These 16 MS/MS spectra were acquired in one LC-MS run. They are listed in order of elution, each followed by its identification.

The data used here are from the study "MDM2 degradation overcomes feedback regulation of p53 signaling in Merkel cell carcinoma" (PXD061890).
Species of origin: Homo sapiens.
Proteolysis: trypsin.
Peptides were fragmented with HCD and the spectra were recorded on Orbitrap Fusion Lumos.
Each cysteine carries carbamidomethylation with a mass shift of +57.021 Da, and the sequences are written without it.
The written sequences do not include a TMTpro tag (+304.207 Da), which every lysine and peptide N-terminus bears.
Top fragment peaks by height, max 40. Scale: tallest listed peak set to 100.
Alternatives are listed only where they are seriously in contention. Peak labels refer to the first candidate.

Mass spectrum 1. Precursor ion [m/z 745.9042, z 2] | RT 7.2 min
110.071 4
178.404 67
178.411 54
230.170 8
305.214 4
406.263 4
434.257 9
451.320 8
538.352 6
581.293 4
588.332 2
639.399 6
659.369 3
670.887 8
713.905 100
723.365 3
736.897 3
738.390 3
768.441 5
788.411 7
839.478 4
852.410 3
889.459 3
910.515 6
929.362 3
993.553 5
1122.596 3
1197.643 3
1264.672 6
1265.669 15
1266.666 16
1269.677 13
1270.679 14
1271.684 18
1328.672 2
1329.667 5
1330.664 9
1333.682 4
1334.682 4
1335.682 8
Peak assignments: y1 at 451.320, y2 at 538.352, y3 at 639.399, y4 at 768.441, y5 at 839.478, y6 at 910.515, b1 at 434.257, b2 at 581.293, b4 at 723.365, b5 at 852.410, y7-CH4SO at 993.553, b3-CH4SO at 588.332, b4-CH4SO at 659.369, b5-CH4SO at 788.411, b6-CH4SO at 889.459, a1 at 406.263, precursor-CH4SO++ at 713.905, precursor-H2O++ at 736.897, cleaved tag at 305.214
Matches:
- EM(+15.99)AAETSK (prob. 90%)
From protein: Paired amphipathic helix protein Sin3a (SIN3A, Q96ST3)
Protein's organism: Homo sapiens
Measured neutral mass: 1489.794 Da

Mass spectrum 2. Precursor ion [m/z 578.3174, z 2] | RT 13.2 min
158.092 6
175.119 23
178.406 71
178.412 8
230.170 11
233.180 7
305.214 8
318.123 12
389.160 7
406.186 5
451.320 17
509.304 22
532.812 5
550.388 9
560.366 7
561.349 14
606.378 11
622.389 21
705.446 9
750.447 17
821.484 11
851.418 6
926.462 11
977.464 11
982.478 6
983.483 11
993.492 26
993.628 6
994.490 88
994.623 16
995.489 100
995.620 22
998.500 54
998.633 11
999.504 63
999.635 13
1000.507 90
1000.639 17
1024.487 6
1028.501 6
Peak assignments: y1 at 175.119, y3 at 406.186, b2 at 509.304, b3 at 622.389, b4 at 750.447, b5 at 821.484, y1-NH3 at 158.092, y2-NH3 at 318.123, y3-NH3 at 389.160, cleaved tag at 305.214
Matches:
- GFIQACR (prob. 90%)
From protein: Zinc finger ZZ-type and EF-hand domain-containing protein 1 (ZZEF1, O43149)
Protein's organism: Homo sapiens
Measured neutral mass: 1154.620 Da

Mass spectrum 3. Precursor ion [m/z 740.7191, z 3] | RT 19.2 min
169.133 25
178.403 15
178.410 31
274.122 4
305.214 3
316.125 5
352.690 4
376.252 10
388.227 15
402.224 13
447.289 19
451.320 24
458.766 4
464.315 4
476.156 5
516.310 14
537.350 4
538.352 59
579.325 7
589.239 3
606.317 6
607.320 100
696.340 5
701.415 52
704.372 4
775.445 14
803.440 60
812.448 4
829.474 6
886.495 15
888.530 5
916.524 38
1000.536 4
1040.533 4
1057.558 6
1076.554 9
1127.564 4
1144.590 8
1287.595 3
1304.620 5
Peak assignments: y1 at 451.320, y2 at 538.352, y3 at 701.415, y4 at 829.474, y5 at 886.495, y6 at 1000.536, y7 at 1057.558, y8 at 1144.590, y9 at 1304.620, b1 at 376.252, b2 at 447.289, b3 at 607.320, b4 at 704.372, b5 at 803.440, b6 at 916.524, b7 at 1076.554, y4-NH3 at 812.448, y7-NH3 at 1040.533, y8-NH3 at 1127.564, y9-NH3 at 1287.595, a3 at 579.325, a5 at 775.445, a6 at 888.530, internal LC at 274.122, internal SGNG at 316.125, cleaved tag at 305.214
Matches:
- AACPVLCSGNGQYSK (prob. 99%)
Measured neutral mass: 2219.135 Da

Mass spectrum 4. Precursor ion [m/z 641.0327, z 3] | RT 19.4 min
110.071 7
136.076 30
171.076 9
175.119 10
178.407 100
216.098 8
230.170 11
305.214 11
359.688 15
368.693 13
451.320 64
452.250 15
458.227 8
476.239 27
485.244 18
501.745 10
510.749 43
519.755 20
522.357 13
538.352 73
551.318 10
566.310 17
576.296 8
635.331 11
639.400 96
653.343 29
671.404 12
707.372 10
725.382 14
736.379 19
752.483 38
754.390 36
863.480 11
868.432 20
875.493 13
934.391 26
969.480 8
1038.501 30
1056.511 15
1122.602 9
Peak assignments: y1 at 451.320, y2 at 538.352, y3 at 639.400, y4 at 752.483, b3 at 566.310, b4 at 653.343, b5 at 754.390, b6 at 868.432, b7 at 969.480, b8 at 1056.511, b4-H2O at 635.331, b5-H2O at 736.379, b8-H2O at 1038.501, internal TN at 216.098, cleaved tag at 305.214
Matches:
- SSSSTNTSLLTSK (prob. 99%)
From protein: CDKN2A-interacting protein (CDKN2AIP, Q9NXV6)
Protein's organism: Homo sapiens
Measured neutral mass: 1920.076 Da

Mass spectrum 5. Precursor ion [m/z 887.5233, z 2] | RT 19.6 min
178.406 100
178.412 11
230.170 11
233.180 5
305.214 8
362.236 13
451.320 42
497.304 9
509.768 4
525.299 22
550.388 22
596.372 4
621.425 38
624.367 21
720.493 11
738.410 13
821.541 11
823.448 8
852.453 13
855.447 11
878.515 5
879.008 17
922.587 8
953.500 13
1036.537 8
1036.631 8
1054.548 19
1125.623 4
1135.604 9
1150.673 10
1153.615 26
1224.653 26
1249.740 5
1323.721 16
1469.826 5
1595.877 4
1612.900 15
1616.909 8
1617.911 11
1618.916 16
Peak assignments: y1 at 451.320, y2 at 550.388, y3 at 621.425, y4 at 720.493, y5 at 821.541, y6 at 922.587, y7 at 1036.631, y8 at 1150.673, y9 at 1249.740, b1 at 362.236, b2 at 525.299, b3 at 624.367, b4 at 738.410, b5 at 852.453, b6 at 953.500, b7 at 1054.548, b8 at 1153.615, b9 at 1224.653, b10 at 1323.721, b7-H2O at 1036.537, b8-H2O at 1135.604, a2 at 497.304, a3 at 596.372, a8 at 1125.623, precursor-H2O++ at 878.515, precursor-NH3++ at 879.008, cleaved tag at 305.214
Matches:
- GYVNNTTVAVK (prob. 99%)
From protein: Interleukin-1 receptor-associated kinase 4 (IRAK4, Q9NWZ3)
Protein's organism: Homo sapiens
Measured neutral mass: 1773.032 Da

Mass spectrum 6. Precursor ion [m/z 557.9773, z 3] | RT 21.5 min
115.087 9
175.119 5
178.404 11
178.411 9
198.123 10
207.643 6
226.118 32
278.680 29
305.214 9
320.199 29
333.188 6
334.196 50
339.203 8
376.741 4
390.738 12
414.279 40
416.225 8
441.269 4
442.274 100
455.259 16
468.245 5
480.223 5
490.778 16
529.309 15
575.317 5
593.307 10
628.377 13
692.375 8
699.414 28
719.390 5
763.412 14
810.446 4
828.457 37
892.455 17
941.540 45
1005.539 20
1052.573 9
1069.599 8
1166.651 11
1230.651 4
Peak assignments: y1 at 175.119, y3 at 333.188, y4 at 480.223, y5 at 593.307, y6 at 692.375, y7 at 763.412, y8 at 892.455, y9 at 1005.539, y11 at 1230.651, b1 at 442.274, b3++ at 334.196, b4++ at 390.738, b5++ at 455.259, b6++ at 490.778, y4-CH4SO at 416.225, y5-CH4SO at 529.309, y6-CH4SO at 628.377, y7-CH4SO at 699.414, y8-CH4SO at 828.457, y9-CH4SO at 941.540, y10-CH4SO at 1069.599, y11-CH4SO at 1166.651, a1 at 414.279, internal PQ-CO at 198.123, internal PQ at 226.118, internal PQL at 339.203, internal PQLE at 468.245, cleaved tag at 305.214
Matches:
- HPQLEAVLM(+15.99)GTR (prob. 99%)
From protein: FAD synthase (FLAD1, Q8NFF5)
Protein's organism: Homo sapiens
Measured neutral mass: 1670.910 Da

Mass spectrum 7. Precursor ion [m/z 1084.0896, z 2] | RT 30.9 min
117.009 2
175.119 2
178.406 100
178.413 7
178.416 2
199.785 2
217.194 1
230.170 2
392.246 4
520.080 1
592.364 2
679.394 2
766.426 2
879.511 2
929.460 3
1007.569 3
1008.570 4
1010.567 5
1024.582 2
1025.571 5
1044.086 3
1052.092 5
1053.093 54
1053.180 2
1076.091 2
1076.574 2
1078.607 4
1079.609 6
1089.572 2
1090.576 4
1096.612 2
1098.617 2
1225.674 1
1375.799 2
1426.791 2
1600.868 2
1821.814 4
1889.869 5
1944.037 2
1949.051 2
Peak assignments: y1 at 175.119, y10 at 1089.572, b1 at 392.246, b3 at 592.364, b4 at 679.394, b5 at 766.426, b6 at 879.511, b7 at 1007.569, b8 at 1078.607, y10-CH4SO at 1025.571, y11-CH4SO at 1096.612, precursor-CH4SO++ at 1052.092, b7 isotope at 1008.570, b8 isotope at 1079.609
Matches:
- SLSSSLQAPVVSTVGM(+15.99)QR (prob. 90%)
From protein: Keratin, type I cytoskeletal 20 (KRT20, P35900)
Protein's organism: Homo sapiens
Measured neutral mass: 2166.165 Da

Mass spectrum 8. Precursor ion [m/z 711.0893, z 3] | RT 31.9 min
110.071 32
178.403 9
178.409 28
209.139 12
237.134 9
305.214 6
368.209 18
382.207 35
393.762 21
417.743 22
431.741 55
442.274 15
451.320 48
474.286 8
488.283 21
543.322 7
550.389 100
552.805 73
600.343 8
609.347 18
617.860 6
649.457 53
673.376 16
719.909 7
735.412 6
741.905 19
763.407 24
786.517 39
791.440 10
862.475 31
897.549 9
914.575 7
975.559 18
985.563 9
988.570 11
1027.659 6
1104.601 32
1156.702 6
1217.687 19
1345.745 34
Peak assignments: y1 at 451.320, y2 at 550.389, y3 at 649.457, y4 at 786.517, y4++ at 393.762, y5 at 914.575, y6 at 1027.659, y7 at 1156.702, b1 at 442.274, b2 at 543.322, b3 at 600.343, b4 at 763.407, b4++ at 382.207, b5 at 862.475, b5++ at 431.741, b6 at 975.559, b6++ at 488.283, b7 at 1104.601, b7++ at 552.805, b8 at 1217.687, b8++ at 609.347, b9 at 1345.745, b9++ at 673.376, b10++ at 741.905, b11++ at 791.440, y5-NH3 at 897.549, a4 at 735.412, internal HV-CO at 209.139, internal HV at 237.134, immonium H at 110.071, cleaved tag at 305.214
Matches:
- HTGYVIELQHVVK (prob. 99%)
From protein: Glutamine--tRNA ligase (QARS1, P47897)
Protein's organism: Homo sapiens
Measured neutral mass: 2130.246 Da

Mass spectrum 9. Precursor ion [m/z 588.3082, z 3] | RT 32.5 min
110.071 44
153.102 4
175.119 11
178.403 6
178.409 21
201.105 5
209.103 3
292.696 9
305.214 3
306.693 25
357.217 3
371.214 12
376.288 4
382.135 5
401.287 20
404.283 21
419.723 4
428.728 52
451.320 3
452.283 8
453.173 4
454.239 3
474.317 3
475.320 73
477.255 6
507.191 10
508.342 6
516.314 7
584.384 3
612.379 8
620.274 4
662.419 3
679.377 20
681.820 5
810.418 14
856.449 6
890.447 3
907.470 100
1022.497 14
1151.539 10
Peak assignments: y1 at 175.119, y3 at 401.287, y4 at 516.314, y5 at 679.377, y6 at 810.418, y7 at 907.470, y7++ at 454.239, y8 at 1022.497, y9 at 1151.539, b1 at 404.283, b2 at 475.320, b3 at 612.379, b3++ at 306.693, b4++ at 371.214, b5 at 856.449, b5++ at 428.728, b6++ at 477.255, b9++ at 681.820, y7-NH3 at 890.447, b5-H2O++ at 419.723, a1 at 376.288, a3 at 584.384, internal AH at 209.103, internal HED at 382.135, internal AHED at 453.173, internal DPMY at 507.191, internal PMYDI at 620.274, immonium H at 110.071, cleaved tag at 305.214
Matches:
- VAHEDPMYDIIR (prob. 99%)
From protein: Retinitis pigmentosa 9 protein (RP9, Q8TA86)
Protein's organism: Homo sapiens
Measured neutral mass: 1761.903 Da

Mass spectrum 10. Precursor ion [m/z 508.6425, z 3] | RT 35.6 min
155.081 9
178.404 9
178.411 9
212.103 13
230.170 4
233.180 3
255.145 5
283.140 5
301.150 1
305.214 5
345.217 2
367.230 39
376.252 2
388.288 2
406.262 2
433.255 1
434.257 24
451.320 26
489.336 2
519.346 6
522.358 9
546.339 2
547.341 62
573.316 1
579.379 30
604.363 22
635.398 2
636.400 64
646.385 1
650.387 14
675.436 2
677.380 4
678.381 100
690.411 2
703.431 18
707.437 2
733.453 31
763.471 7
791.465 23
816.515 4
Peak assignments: y1 at 451.320, y2 at 522.358, y3 at 579.379, y4 at 636.400, y5 at 733.453, y5++ at 367.230, b1 at 434.257, b2 at 547.341, b3 at 678.381, b4 at 791.465, a1 at 406.262, a2 at 519.346, a3 at 650.387, a4 at 763.471, internal PG at 155.081, internal PGG at 212.103, internal PGGA at 283.140, cleaved tag at 305.214
Matches:
- ELMIPGGAK (prob. 99%)
From protein: Dihydropyrimidinase-related protein 5 (DPYSL5, Q9BPU6)
Protein's organism: Homo sapiens
Measured neutral mass: 1522.906 Da

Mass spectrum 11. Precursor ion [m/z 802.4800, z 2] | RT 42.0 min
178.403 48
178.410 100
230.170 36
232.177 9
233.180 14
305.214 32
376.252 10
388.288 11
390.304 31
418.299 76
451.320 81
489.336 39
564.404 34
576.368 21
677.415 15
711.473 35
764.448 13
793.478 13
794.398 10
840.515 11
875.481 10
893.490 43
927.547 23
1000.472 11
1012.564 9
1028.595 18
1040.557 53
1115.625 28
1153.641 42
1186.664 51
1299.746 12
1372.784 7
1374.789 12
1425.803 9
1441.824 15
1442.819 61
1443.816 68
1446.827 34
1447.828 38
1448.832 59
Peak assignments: y1 at 451.320, y2 at 564.404, y3 at 711.473, y4 at 840.515, y5 at 927.547, y6 at 1028.595, y7 at 1115.625, y8 at 1186.664, b1 at 418.299, b2 at 489.336, b3 at 576.368, b4 at 677.415, b5 at 764.448, b6 at 893.490, b7 at 1040.557, b8 at 1153.641, b6-H2O at 875.481, a1 at 390.304, a7 at 1012.564, precursor-H2O++ at 793.478, cleaved tag at 305.214
Matches:
- IASTSEFLK (prob. 99%)
From protein: Phosphatidylinositol 4-phosphate 3-kinase C2 domain-containing subunit alpha (PIK3C2A, O00443)
Protein's organism: Homo sapiens
Measured neutral mass: 1602.945 Da

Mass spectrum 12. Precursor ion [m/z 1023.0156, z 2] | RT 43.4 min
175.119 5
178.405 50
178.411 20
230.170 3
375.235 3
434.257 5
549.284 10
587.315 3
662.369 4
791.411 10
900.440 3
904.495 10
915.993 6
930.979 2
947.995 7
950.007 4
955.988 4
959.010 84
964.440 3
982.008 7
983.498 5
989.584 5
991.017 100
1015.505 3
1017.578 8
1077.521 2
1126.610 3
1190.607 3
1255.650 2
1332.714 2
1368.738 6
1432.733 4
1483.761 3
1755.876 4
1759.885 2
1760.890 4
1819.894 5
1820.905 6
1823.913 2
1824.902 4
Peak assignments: y1 at 175.119, y3 at 375.235, b1 at 434.257, b2 at 549.284, b3 at 662.369, b4 at 791.411, b5 at 904.495, b6 at 1017.578, y5-CH4SO at 587.315, y8-CH4SO at 964.440, y9-CH4SO at 1077.521, y10-CH4SO at 1190.607, y12-CH4SO at 1432.733, a6 at 989.584
Matches:
- EDLELIM(+15.99)TEM(+15.99)EISR (prob. 90%)
From protein: Huntingtin-interacting protein K (HYPK, Q9NX55)
Protein's organism: Homo sapiens
Measured neutral mass: 2044.017 Da

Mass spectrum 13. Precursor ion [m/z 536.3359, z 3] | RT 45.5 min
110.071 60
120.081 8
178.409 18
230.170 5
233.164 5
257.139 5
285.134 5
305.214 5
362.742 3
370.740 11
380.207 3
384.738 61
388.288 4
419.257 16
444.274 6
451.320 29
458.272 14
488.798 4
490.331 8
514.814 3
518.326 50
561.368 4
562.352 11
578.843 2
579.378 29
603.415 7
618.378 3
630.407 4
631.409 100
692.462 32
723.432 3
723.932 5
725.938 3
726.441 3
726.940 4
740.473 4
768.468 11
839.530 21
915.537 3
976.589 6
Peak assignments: y1 at 451.320, y2 at 579.378, y3 at 692.462, y4 at 839.530, y5 at 976.589, y5++ at 488.798, b1 at 419.257, b2 at 518.326, b3 at 631.409, b4 at 768.468, b4++ at 384.738, b5 at 915.537, b5++ at 458.272, b6++ at 514.814, b7++ at 578.843, y2-H2O at 561.368, y2-NH3 at 562.352, a2 at 490.331, a3 at 603.415, a4 at 740.473, internal HF-CO at 257.139, internal HF at 285.134, immonium H at 110.071, immonium F at 120.081, cleaved tag at 305.214
Matches:
- NVLHFLQK (prob. 99%)
From protein: tRNA (32-2'-O)-methyltransferase regulator THADA (THADA, Q6YHU6)
Protein's organism: Homo sapiens
Measured neutral mass: 1605.986 Da

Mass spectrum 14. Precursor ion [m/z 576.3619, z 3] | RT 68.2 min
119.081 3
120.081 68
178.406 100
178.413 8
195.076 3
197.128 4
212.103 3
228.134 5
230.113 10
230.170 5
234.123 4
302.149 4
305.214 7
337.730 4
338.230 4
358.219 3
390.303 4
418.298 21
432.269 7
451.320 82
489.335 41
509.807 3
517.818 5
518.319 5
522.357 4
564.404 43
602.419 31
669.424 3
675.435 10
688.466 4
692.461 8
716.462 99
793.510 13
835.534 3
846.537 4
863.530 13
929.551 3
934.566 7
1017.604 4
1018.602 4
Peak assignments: y1 at 451.320, y2 at 564.404, y3 at 692.461, y4 at 793.510, b1 at 418.298, b2 at 489.335, b3 at 602.419, b4 at 716.462, b5 at 863.530, b6 at 934.566, y3-NH3 at 675.435, y5-H2O at 846.537, b7-H2O at 1017.604, a1 at 390.303, a4 at 688.466, a5 at 835.534, internal TQ-H2O at 212.103, internal LN at 228.134, internal TQ at 230.113, immonium F at 120.081, cleaved tag at 305.214, b7-H2O isotope at 1018.602
Matches:
- LALNFATQIK (prob. 99%)
From protein: Protein diaphanous homolog 2 (DIAPH2, O60879)
Protein's organism: Homo sapiens
Measured neutral mass: 1726.064 Da

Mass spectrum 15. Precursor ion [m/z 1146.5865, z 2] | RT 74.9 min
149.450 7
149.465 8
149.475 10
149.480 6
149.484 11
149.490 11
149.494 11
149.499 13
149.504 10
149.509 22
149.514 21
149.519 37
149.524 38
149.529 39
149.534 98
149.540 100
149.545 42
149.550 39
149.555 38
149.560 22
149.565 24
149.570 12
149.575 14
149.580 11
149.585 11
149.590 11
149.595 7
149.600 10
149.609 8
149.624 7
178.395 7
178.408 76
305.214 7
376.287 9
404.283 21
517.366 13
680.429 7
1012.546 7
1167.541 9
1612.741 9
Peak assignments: y9 at 1167.541, y13 at 1612.741, b1 at 404.283, b2 at 517.366, b3 at 680.429, b6 at 1012.546, a1 at 376.287, cleaved tag at 305.214
Matches:
- VLYSNMLGEENTYLWR (prob. 90%)
From protein: Solute carrier family 25 member 3 (SLC25A3, Q00325)
Protein's organism: Homo sapiens
Measured neutral mass: 2291.158 Da

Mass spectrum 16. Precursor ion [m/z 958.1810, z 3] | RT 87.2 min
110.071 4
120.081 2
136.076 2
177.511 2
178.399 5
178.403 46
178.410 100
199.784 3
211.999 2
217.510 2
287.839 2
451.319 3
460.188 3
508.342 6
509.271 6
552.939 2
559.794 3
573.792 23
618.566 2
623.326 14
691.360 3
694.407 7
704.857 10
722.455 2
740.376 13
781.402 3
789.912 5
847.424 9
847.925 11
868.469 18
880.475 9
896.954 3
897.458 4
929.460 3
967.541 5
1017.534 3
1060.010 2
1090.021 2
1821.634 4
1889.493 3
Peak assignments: y1 at 451.319, y2 at 508.342, y4 at 694.407, y6 at 868.469, y7 at 967.541, b4 at 781.402, b5 at 880.475, b6 at 1017.534, b6++ at 509.271, b7++ at 573.792, b8++ at 623.326, b9++ at 704.857, b10++ at 740.376, b11++ at 789.912, b12++ at 847.424, b13++ at 896.954, immonium H at 110.071, immonium F at 120.081, immonium Y at 136.076, b12++ isotope at 847.925, b13++ isotope at 897.458
Matches:
- AEFEVHEVYAVDVLVSSGEGK (prob. 99%)
From protein: Proliferation-associated protein 2G4 (PA2G4, Q9UQ80)
Protein's organism: Homo sapiens
Measured neutral mass: 2871.521 Da